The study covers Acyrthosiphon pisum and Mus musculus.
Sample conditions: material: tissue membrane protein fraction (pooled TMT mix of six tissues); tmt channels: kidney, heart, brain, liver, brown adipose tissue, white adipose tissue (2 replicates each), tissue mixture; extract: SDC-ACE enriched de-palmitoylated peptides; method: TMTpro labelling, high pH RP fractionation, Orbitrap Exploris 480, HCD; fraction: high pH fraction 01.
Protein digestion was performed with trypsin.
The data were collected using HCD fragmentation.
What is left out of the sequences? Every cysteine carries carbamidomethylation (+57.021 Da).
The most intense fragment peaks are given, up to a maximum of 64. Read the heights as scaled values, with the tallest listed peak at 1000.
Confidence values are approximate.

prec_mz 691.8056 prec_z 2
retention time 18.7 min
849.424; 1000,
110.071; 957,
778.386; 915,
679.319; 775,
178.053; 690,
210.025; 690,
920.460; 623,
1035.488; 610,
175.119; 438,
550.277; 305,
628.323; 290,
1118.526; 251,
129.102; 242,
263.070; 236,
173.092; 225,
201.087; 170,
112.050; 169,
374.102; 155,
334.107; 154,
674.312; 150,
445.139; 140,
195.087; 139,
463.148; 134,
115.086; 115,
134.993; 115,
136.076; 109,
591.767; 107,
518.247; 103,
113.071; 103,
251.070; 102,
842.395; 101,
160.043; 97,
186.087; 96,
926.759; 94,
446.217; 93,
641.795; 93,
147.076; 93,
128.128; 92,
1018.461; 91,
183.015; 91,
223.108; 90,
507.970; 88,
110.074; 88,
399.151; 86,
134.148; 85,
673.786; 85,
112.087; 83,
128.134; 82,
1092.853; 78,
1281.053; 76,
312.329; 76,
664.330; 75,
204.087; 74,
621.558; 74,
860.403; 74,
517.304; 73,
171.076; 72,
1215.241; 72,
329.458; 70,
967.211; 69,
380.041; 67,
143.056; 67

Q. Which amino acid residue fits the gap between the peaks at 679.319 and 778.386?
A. A gap of 99.067 fits valine (V), residue mass 99.068.

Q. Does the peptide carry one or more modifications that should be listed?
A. Yes, specifically oxidation on M3.

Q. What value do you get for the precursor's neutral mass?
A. Taking the proton mass 1.00728 off the m/z and then multiplying by 2 gives 1381.597 Da.

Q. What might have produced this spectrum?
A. AEM[+15.9949]DAAVESCKR
ID confidence: 99%

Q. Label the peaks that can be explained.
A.
| m/z | ion |
|---|---|
| 112.09 | Imm-R-NH3 |
| 173.09 | a2 |
| 175.12 | y1 |
| 201.09 | b2 |
| 263.07 | int M[+15.9949]D |
| 334.11 | int M[+15.9949]DA |
| 399.15 | b4-CH4SO |
| 445.14 | b4-H2O |
| 446.22 | y3-NH3 |
| 463.15 | b4 |
| 518.25 | y9^2 |
| 550.28 | y4 |
| 591.77 | y10^2 |
| 679.32 | y5 |
| 778.39 | y6 |
| 849.42 | y7 |
| 920.46 | y8 |
| 1018.46 | y9-NH3 |
| 1035.49 | y9 |
| 1118.53 | y10-CH4SO |